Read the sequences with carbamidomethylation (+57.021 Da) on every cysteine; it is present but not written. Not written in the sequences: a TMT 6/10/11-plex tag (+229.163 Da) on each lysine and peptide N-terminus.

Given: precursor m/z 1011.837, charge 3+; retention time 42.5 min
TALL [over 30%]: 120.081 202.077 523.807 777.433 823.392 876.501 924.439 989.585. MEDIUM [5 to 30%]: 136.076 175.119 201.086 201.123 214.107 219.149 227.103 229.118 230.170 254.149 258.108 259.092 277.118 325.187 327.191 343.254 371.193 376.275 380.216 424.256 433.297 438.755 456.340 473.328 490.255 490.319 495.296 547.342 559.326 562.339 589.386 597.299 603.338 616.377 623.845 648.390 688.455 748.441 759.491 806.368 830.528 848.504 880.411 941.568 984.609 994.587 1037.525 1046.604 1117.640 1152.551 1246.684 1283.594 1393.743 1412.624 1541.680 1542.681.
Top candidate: GFITEVIGAEFVEEMDITPESSFTR [near certain]
Elemental formula: C133[13C]4H210N29[15N]O45S
Theoretical neutral mass: 3032.4892 Da
Matched intensity: 56%
Backbone bonds with an ion: 18 of 24
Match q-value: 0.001
Residues the ladder does not order: G1-I3, P19-E20, S21-T24
Ion assignments: [(120.081, "imm. F"), (175.119, "y1"), (201.086, "internal-AE"), (201.123, "internal-EV-CO"), (227.103, "internal-PE"), (229.118, "internal-EV"), (230.170, "cleaved tag"), (258.108, "internal-GAE"), (259.092, "internal-EE"), (277.118, "internal-EF"), (371.193, "internal-IGAE"), (547.342, "b3"), (597.299, "y5"), (648.390, "b4"), (777.433, "b5"), (806.368, "y7-NH3"), (823.392, "y7"), (848.504, "a6"), (876.501, "b6"), (924.439, "y8"), (989.585, "b7"), (1037.525, "y9"), (1046.604, "b8"), (1117.640, "b9"), (1152.551, "y10"), (1246.684, "b10"), (1283.594, "y11"), (1393.743, "b11"), (1412.624, "y12"), (1541.680, "y13"), (1542.681, "y13+i")]

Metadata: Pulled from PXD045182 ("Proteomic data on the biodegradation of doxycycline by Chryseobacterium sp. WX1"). Organism(s): Chryseobacterium sp. P567. The peptides result from digestion with trypsin. Setup: Orbitrap Exploris 480, HCD.